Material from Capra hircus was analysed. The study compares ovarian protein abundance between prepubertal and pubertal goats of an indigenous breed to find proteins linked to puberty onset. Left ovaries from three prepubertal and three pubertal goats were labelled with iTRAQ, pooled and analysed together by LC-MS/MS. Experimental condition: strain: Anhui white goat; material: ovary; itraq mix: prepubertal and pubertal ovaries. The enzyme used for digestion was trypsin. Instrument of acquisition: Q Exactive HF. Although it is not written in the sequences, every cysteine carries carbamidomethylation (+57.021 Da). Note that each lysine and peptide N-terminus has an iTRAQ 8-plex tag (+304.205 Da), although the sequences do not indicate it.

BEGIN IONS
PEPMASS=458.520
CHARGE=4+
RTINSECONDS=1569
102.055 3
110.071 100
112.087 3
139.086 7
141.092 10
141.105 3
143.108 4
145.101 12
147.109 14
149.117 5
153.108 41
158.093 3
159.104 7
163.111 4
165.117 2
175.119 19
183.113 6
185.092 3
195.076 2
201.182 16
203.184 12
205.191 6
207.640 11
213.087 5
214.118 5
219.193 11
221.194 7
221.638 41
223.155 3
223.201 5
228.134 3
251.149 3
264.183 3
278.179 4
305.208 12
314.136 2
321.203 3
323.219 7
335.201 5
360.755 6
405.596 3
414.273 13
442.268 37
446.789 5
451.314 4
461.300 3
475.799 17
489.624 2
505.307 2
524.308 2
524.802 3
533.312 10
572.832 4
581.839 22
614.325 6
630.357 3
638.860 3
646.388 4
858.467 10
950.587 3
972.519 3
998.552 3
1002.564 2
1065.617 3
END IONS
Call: HLNPDTELKR
Confidence: high
Modifications: only the fixed ones
Backbone bonds with an ion: 7 of 9
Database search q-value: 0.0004
Assigned peaks: 102.055 is imm. E; 110.071 is imm. H; 112.087 is imm. R-NH3; 158.093 is y1-NH3+; 175.119 is y1+; 185.092 is internal PD-CO; 213.087 is internal PD; 221.638 is b1++; 228.134 is internal LN; 278.179 is b2++; 314.136 is internal PDT; 335.201 is b3++; 360.755 is y3++; 414.273 is a1+; 442.268 is b1+; 475.799 is y5++; 524.308 is y6-H2O++; 524.802 is y6-NH3++; 533.312 is y6++; 572.832 is y7-H2O++; 581.839 is y7++; 638.860 is y8++; 950.587 is y5+; 1065.617 is y6+